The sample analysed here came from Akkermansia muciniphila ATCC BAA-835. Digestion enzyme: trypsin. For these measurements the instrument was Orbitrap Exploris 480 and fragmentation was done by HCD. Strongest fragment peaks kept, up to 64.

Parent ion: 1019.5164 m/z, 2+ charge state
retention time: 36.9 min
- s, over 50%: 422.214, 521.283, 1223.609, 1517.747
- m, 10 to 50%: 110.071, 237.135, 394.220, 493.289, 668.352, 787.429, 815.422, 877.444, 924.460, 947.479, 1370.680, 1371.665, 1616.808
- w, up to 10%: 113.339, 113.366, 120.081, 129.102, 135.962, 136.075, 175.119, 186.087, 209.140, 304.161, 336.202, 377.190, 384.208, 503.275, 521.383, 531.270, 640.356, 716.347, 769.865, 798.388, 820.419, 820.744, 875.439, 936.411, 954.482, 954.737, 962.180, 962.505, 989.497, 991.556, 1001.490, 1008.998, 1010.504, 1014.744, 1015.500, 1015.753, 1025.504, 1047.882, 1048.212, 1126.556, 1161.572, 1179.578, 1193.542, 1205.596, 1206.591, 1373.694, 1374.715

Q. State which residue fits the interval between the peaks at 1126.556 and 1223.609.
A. The observed gap, 97.053, agrees with the residue mass of proline (P), 97.053.

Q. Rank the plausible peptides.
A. ANVHVFFPTTPMLSAYSR 0.99

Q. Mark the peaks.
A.
y1 +R: 175.12
y8: 924.46
y9 +T: 1025.50
y10 +T: 1126.56
y11 +P: 1223.61
y12 +F: 1370.68
y13 +F: 1517.75
y14 +V: 1616.81
y15++ +H: 877.44
b2 +AN: 186.09
b4 +VH: 422.21
b5 +V: 521.28
b6 +F: 668.35
b7 +F: 815.42
y11-H2O: 1205.60
y11-NH3: 1206.59
b5-H2O: 503.28
b7-NH3: 798.39
a4: 394.22
a5: 493.29
a6: 640.36
a7: 787.43
prec-H2O++: 1010.50
VH-CO internal: 209.14
VH internal: 237.14
VHV internal: 336.20
HVFF internal: 531.27
Imm-H: 110.07
Imm-F: 120.08
Imm-Y: 136.08

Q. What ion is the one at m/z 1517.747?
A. m/z 1517.747 is y13: the last 13 residues (FFPTTPMLSAYSR), charge 1+.

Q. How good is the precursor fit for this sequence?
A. Theory gives m/z 1019.5144; the error is then +2.0 ppm.